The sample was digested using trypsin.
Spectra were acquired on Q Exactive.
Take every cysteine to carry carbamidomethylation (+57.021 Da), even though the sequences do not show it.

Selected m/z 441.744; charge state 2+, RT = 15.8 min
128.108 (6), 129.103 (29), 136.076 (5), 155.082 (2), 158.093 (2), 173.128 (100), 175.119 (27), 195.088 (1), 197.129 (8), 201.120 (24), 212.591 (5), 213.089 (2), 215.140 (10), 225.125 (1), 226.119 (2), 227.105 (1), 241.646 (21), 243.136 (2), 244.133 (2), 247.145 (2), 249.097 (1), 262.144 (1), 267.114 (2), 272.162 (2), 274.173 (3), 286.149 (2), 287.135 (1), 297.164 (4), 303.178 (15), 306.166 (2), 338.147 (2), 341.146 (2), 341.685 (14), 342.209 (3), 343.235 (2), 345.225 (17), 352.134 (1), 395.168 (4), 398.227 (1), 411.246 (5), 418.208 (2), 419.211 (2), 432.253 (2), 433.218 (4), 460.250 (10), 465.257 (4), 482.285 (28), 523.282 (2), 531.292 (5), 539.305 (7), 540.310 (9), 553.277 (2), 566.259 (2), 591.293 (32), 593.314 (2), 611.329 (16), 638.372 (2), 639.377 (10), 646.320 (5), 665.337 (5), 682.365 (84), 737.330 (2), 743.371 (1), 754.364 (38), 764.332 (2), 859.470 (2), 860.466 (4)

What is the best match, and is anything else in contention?
1) SIAEHGIR [0.99]

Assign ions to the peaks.
158.09,y1-NH3
173.13,a2
175.12,y1
195.09,int(HG)
241.65,y4++
272.16,b3
297.16,y5-H2O++
306.17,y5++
338.15,int(AEH)
341.69,y6++
345.23,y3
395.17,int(AEHG)
398.23,y7++
465.26,y4-NH3
482.29,y4
593.31,y5-H2O
611.33,y5
665.34,y6-NH3
682.37,y6
Probably co-isolated: NKPENPDLDQR (3+, m/z 442.55): y2 303.18, y3 418.21, y4 531.29, y5 646.32, y6 743.37